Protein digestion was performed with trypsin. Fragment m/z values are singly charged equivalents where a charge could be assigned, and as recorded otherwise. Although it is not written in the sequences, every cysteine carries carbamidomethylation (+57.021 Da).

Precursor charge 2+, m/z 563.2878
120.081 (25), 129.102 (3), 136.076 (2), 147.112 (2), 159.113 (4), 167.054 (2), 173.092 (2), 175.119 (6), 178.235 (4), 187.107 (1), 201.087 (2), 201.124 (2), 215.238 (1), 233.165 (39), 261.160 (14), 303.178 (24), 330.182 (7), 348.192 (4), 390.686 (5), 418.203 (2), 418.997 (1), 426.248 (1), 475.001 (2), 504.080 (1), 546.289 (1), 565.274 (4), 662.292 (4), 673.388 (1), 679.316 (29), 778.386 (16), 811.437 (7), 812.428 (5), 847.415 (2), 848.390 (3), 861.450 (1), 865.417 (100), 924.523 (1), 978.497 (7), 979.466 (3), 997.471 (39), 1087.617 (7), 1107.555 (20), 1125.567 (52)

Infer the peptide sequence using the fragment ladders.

The precursor is at m/z 563.2878, its charge is 2+, and its neutral mass is 1124.561 Da.

y ladder from the C-terminus, baseline water + proton = 19.018:
y1 175.119: +156.101 = R
y2 303.178: +128.059 = Q
y3 418.203: +115.025 = D
y4 565.274: +147.071 = F
y5 679.316: +114.042 = N
y6 778.386: +99.070 = V
y7 865.417: +87.031 = S
y8 978.497: +113.080 = L/I
From the last y ion to the whole peptide (MH+): 147.07 = F

b ladder, starting at 1.007 for a proton, read from the N-terminus:
b2 261.160: +260.153 = a gap, perhaps F + L/I
b3 348.192: +87.032 = S

So the match is FLSVNFDQR, and its mass works out to 1124.561 Da. Caveat: nothing in these steps tells L from I.

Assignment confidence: confident
Peak identities:
y7	865.417
precursor	1125.567
a2	233.165
y5	679.316
imm(F)	120.081
y2	303.178
y6	778.386
b2	261.160
y8	978.497
b3-H2O	330.182
y1	175.119
SV-CO internal	159.113
y4	565.274
y5-NH3	662.292
b3	348.192
y7-NH3	848.390
LS internal	201.124
y3	418.203
SV internal	187.107